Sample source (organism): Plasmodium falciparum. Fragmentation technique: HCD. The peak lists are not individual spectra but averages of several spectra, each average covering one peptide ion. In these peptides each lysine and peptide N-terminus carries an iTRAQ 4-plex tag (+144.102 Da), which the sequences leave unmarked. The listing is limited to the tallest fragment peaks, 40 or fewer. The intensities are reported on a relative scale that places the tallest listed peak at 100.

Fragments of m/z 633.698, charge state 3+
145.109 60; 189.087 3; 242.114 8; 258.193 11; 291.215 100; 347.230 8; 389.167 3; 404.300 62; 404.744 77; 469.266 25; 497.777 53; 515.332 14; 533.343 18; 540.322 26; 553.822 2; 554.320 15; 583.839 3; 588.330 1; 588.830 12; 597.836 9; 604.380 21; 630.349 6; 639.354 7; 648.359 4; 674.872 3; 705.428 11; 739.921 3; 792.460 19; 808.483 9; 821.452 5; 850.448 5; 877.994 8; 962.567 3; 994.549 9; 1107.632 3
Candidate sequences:
1) LYKDEGISTAELK (secure)
Mods: only the fixed ones; Monoisotopic mass: 1898.0726 Da; Backbone bonds with an ion: 12 of 12
Peak identities: y1 = 291.215, b4++ = 404.744, y2 = 404.300, tag ion = 145.109, b6++ = 497.777, b5++ = 469.266, y4 = 604.380, y6 = 792.460, y3 = 533.343, b7++ = 554.320, y3-H2O = 515.332, b8-H2O++ = 588.830, y5 = 705.428, b1 = 258.193, b8++ = 597.836, b4 = 808.483, b6 = 994.549, b3++ = 347.230, b9-H2O++ = 639.354, y12++ = 821.452, b9++ = 648.359, internal ST = 189.087, internal STAE = 389.167, y8 = 962.567, y11++ = 739.921, b7 = 1107.632, b10-H2O++ = 674.872